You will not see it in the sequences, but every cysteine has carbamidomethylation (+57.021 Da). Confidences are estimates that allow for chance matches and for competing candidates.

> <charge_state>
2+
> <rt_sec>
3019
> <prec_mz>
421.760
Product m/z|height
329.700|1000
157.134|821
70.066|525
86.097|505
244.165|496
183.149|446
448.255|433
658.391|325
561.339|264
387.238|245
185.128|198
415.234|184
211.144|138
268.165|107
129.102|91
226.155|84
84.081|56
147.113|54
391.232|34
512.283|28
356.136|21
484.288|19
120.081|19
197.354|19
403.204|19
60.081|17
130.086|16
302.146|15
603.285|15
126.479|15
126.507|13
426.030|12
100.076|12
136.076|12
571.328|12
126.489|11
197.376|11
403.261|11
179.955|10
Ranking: {"ALPIGFPK": "99%"}
Modifications: none
Bonds covered: 6 of 7
Protein match: Uncharacterized protein (SMACR_01553, A0A8S9A366)
Location: 121-128
Species: Sordaria macrospora
Precursor neutral mass: 841.505 Da
Order taken from the database: A1-L2
What each peak is: 70.066 = Imm-P | 84.081 = Imm-K-NH3 | 86.097 = Imm-L/I | 120.081 = Imm-F | 129.102 = y1-H2O | 130.086 = y1-NH3 | 147.113 = y1 | 157.134 = a2 | 183.149 = internal-LP-CO | 185.128 = b2 | 211.144 = internal-LP | 226.155 = y2-H2O | 244.165 = y2 | 268.165 = internal-PIG | 329.700 = y6^2 | 391.232 = y3 | 415.234 = internal-PIGF | 448.255 = y4 | 512.283 = internal-PIGFP | 561.339 = y5 | 658.391 = y6

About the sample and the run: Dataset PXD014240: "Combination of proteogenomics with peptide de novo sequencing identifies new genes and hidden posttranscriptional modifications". Sample species: Sordaria macrospora. Conditions of this sample: strain: R19027 (wild type); genotype: wild type; genome: PRJNA391581; material: mycelium; time: 7 days; medium: BMM liquid medium; method: trypsin digestion, pH 8. Protease for the digest: trypsin.